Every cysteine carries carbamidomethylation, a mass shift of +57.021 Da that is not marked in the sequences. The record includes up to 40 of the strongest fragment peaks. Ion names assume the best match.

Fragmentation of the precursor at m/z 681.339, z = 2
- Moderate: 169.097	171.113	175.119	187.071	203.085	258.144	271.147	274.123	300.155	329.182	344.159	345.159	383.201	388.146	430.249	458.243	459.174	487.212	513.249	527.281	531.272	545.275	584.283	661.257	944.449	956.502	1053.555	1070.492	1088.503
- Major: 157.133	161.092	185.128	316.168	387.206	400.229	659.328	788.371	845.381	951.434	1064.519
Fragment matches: 161.092 -> y2, 185.128 -> b2, 316.168 -> b3, 387.206 -> b4, 458.243 -> b5, 545.275 -> b6, 845.381 -> b9, 944.449 -> b10, 1088.503 -> b12, 584.283 -> b7-H2O, 1070.492 -> b12-H2O, 157.133 -> a2, 430.249 -> a5, 171.113 -> internal GI, 203.085 -> internal MA, 258.144 -> internal SGI, 274.123 -> internal MAA, 329.182 -> internal SGIA, 388.146 -> internal SGQD
Proposed peptide: AIMAASGQDVSGIAA
ID confidence: 0.99
Modified residues: none | Molecular formula: C56H96N16O21S | Theoretical neutral mass: 1360.6657 Da | Share of listed intensity explained: 52% | Organism: Ruegeria pomeroyi | Observed mass: 1360.663 Da | Specificity: one end was not made by the enzyme | Order not fixed by the main ion series: A1-I2, G7-D9, S11-G12

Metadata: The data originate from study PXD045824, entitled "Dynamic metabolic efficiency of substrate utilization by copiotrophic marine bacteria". The study covers Alteromonas macleodii and Ruegeria pomeroyi DSS-3. Sample conditions: strain: DSS-3; material: cells; medium: acetate. Enzyme used for proteolysis: trypsin. Spectra were acquired on Orbitrap Fusion.